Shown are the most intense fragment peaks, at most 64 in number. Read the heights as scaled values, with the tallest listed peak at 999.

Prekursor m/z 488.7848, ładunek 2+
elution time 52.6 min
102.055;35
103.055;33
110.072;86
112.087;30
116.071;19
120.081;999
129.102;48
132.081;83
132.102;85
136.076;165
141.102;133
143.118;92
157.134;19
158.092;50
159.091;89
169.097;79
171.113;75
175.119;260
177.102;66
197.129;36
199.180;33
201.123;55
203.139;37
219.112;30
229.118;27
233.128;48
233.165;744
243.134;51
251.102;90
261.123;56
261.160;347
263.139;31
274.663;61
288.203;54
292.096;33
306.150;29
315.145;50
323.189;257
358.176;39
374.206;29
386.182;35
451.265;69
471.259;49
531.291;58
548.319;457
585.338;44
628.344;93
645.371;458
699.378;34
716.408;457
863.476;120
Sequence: LFAPPYLR
Estimated probability: 99%
Chemical formula: C49H73N11O10
Calculated mass: 975.5542 Da
Precursor error: +0.9 ppm
Explained intensity: 80%
Backbone bonds with an ion: 7 of 7
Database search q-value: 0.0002
Residues whose order the peaks leave open: none
Matched peaks:
102.055;35 (unassigned)
103.055;33 (unassigned)
110.072;86 (unassigned)
112.087;30 (imm(R-NH3))
116.071;19 (unassigned)
120.081;999 (imm(F))
129.102;48 (unassigned)
132.081;83 (unassigned)
132.102;85 (unassigned)
136.076;165 (imm(Y))
141.102;133 (int. AP-CO)
143.118;92 (unassigned)
157.134;19 (unassigned)
158.092;50 (y1-NH3)
159.091;89 (unassigned)
169.097;79 (int. AP)
171.113;75 (unassigned)
175.119;260 (y1)
177.102;66 (unassigned)
197.129;36 (unassigned)
199.180;33 (unassigned)
201.123;55 (unassigned)
203.139;37 (unassigned)
219.112;30 (int. FA)
229.118;27 (unassigned)
233.128;48 (int. PY-CO)
233.165;744 (a2)
243.134;51 (unassigned)
251.102;90 (unassigned)
261.123;56 (int. PY)
261.160;347 (b2)
263.139;31 (unassigned)
274.663;61 (y4++)
288.203;54 (y2)
292.096;33 (unassigned)
306.150;29 (unassigned)
315.145;50 (unassigned)
323.189;257 (y5++)
358.176;39 (int. PPY)
374.206;29 (int. PYL)
386.182;35 (unassigned)
451.265;69 (y3)
471.259;49 (int. PPYL)
531.291;58 (y4-NH3)
548.319;457 (y4)
585.338;44 (unassigned)
628.344;93 (y5-NH3)
645.371;458 (y5)
699.378;34 (y6-NH3)
716.408;457 (y6)
863.476;120 (y7)

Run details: The sample under study is from Synechococcus elongatus PCC 7942 = FACHB-805. Experimental condition: strain: PCC 7942; material: isolated thylakoid membranes; genotype: wild type; medium: BG11; treatment: growth light (40 µmol photons m-2 s-1); time: 14 days. Protein cleavage by trypsin. Source instrument: Q Exactive.